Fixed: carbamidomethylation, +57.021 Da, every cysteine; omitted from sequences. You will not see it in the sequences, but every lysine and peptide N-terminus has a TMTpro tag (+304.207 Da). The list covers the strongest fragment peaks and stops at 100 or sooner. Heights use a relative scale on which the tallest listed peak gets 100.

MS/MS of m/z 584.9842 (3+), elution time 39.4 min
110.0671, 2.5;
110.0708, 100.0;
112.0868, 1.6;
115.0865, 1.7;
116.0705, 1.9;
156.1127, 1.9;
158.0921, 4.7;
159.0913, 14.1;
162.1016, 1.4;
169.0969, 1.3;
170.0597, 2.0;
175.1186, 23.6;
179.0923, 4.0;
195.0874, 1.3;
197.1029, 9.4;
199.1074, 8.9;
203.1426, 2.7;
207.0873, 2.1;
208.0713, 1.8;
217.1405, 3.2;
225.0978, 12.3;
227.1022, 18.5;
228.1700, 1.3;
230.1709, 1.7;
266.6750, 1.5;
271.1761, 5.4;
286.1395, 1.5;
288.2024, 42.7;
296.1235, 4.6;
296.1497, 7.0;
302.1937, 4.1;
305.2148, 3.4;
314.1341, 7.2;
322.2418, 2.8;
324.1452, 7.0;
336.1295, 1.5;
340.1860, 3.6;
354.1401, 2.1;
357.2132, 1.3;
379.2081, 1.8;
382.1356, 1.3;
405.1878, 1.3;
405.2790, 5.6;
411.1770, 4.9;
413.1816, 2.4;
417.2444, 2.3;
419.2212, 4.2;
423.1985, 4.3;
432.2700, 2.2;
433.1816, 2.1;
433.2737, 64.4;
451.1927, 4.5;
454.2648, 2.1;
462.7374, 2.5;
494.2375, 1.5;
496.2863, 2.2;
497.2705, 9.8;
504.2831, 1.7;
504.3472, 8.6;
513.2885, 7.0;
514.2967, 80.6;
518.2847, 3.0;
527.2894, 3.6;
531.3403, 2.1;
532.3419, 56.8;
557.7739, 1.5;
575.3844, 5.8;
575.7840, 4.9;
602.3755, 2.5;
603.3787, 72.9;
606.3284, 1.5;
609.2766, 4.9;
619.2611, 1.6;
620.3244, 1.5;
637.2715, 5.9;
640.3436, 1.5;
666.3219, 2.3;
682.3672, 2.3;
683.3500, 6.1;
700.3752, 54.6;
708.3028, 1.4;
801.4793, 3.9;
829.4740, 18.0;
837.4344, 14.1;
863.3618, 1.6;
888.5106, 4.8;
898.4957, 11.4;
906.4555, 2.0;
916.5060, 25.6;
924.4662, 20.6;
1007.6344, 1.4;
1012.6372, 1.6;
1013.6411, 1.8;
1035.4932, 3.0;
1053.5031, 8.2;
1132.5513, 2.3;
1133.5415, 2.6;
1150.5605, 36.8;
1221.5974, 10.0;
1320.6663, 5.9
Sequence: QVAPESHWPELR
Estimated probability: 99%
Modifications: only the fixed ones | Elemental formula: C73[13C]7H122N20[15N]2O22 | Calculated mass: 1751.9280 Da | Precursor error: +1.6 ppm | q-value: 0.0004 | Protein match: Diphosphomevalonate decarboxylase (MVD, P53602) | Protein positions: 185-196 | Stretches of unproven order: none
Annotation: 175.1186 [y1 +R], 288.2024 [y2 +L], 417.2444 [y3 +E], 514.2967 [y4 +P], 700.3752 [y5 +W], 837.4344 [y6 +H], 419.2212 [y6++], 924.4662 [y7 +S], 462.7374 [y7++], 1053.5031 [y8 +E], 1150.5605 [y9 +P], 575.7840 [y9++], 1221.5974 [y10 +A], 1320.6663 [y11 +V], 433.2737 [b1 +Q], 532.3419 [b2 +V], 603.3787 [b3 +A], 829.4740 [b5 +PE], 916.5060 [b6 +S], 527.2894 [b7++ +H], 620.3244 [b8++ +W], 158.0921 [y1-NH3], 271.1761 [y2-NH3], 496.2863 [y4-H2O], 497.2705 [y4-NH3], 682.3672 [y5-H2O], 683.3500 [y5-NH3], 906.4555 [y7-H2O], 1035.4932 [y8-H2O], 1132.5513 [y9-H2O], 1133.5415 [y9-NH3], 898.4957 [b6-H2O], 518.2847 [b7-H2O++], 405.2790 [a1], 504.3472 [a2], 575.3844 [a3], 801.4793 [a5], 888.5106 [a6], 169.0969 [int AP], 197.1029 [int SH-CO], 199.1074 [int PE-CO], 207.0873 [int SH-H2O], 225.0978 [int SH], 227.1022 [int PE], 296.1235 [int PES-H2O], 296.1497 [int HW-CO], 314.1341 [int PES], 324.1452 [int HW], 336.1295 [int ESH-H2O], 340.1860 [int PEL], 354.1401 [int ESH], 411.1770 [int SHW], 413.1816 [int WPE], 451.1927 [int PESH], 637.2715 [int PESHW], 110.0708 [H immonium], 112.0868 [R-NH3 immonium], 159.0913 [W immonium], 305.2148 [intact tag]

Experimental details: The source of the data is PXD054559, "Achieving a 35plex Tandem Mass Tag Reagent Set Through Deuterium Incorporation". Taxonomy: Homo sapiens. Sample conditions: material: cells. The protein sample was treated with trypsin for digestion. Precursor fragmentation: HCD.